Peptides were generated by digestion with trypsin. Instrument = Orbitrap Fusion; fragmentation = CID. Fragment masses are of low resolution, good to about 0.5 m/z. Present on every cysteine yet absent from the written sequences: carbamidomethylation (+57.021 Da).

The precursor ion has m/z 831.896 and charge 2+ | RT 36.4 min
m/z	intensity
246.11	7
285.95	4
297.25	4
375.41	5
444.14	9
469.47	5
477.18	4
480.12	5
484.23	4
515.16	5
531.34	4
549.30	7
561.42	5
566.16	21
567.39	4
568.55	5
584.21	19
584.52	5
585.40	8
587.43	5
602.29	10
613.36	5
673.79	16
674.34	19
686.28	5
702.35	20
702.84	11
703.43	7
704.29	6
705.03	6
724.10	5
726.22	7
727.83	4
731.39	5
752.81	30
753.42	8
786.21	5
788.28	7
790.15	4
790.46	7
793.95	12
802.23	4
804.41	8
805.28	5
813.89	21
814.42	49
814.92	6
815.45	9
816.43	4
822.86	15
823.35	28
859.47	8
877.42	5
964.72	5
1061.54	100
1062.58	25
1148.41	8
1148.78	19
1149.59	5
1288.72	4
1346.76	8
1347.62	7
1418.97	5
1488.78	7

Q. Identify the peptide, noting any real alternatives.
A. {"SATGPTSPSSSSQLEAR": "99%"}

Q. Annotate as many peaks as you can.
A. 246.11 is y2 | 375.41 is y3 | 790.46 is y7 | 877.42 is y8 | 1061.54 is y10 | 531.34 is y10^2+ | 1148.78 is y11 | 1346.76 is y13 | 673.79 is y13^2+ | 702.35 is y14^2+ | 752.81 is y15^2+ | 515.16 is b6 | 602.29 is b7 | 786.21 is b9 | 1288.72 is b14 | 1488.78 is b16 | 686.28 is y6-NH3 | 859.47 is y8-H2O | 584.21 is b7-H2O | 822.86 is prec-H2O^2+ | 1062.58 is y10 M+1 | 1149.59 is y11 M+1 | 1347.62 is y13 M+1

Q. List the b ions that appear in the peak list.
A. b6, b7, b9, b14 and b16.